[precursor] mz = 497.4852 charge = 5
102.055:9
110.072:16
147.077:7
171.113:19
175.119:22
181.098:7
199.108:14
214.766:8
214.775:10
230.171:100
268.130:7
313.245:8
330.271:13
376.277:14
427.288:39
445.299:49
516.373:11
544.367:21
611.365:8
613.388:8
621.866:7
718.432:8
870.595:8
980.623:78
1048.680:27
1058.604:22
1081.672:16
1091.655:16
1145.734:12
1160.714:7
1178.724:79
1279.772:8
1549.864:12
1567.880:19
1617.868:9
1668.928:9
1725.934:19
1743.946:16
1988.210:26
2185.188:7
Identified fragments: 110.072 immonium H | 171.113 internal PT-CO | 175.119 y1 | 181.098 internal PT-H2O | 199.108 internal PT | 230.171 intact tag | 330.271 a1 | 427.288 b2-H2O | 445.299 b2 | 516.373 a3 | 544.367 b3 | 613.388 b4-H2O | 718.432 b5 | 980.623 y6 | 1081.672 y7 | 1160.714 y8-H2O | 1178.724 y8 | 1279.772 y9 | 1549.864 y12-H2O | 1567.880 y12 | 1668.928 y13
Proposed peptides:
  (+229.16)-KSVSSPTSSNTPTPTK(+229.16)HLR: 60%
  K(+229.16)SVSSPTSSNTPTPTK(+229.16)HLR: 40%
Too few site-determining ions to place the modification firmly.
Protein's organism: Homo sapiens | Measured neutral mass: 2482.390 Da

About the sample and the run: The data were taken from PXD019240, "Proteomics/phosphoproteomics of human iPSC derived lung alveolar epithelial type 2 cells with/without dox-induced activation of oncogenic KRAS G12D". Origin (species): Homo sapiens. The protein sample was treated with trypsin for digestion. Data acquired on Q Exactive HF-X. The peak lists were processed by MaxQuant, which moves fragments of known charge to their 1+ m/z.